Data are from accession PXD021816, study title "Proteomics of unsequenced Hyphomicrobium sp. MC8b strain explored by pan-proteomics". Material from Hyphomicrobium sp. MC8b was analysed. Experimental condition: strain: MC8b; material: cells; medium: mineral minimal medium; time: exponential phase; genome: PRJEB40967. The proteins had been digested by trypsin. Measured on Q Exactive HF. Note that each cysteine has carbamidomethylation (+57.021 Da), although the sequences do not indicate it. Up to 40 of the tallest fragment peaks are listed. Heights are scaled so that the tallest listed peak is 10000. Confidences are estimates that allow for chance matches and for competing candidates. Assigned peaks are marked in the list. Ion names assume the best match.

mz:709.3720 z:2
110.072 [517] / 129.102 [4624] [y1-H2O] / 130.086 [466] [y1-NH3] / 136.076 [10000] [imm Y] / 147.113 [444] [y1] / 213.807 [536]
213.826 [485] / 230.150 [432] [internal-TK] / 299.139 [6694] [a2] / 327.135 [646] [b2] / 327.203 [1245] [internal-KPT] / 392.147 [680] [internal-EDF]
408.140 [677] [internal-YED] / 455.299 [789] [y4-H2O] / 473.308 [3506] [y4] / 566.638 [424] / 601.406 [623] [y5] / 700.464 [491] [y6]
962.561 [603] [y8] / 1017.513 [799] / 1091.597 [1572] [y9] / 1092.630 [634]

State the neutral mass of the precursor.
1416.729 Da = 2 × (m/z − 1.00728).

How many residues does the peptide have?
Number of residues: 11.

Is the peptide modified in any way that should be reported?
None.

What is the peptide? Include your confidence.
* YYEDFVKPTKK (0.99)

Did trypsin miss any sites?
It contains 1, located after K10.

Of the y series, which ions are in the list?
y1, y4, y5, y6, y8 and y9.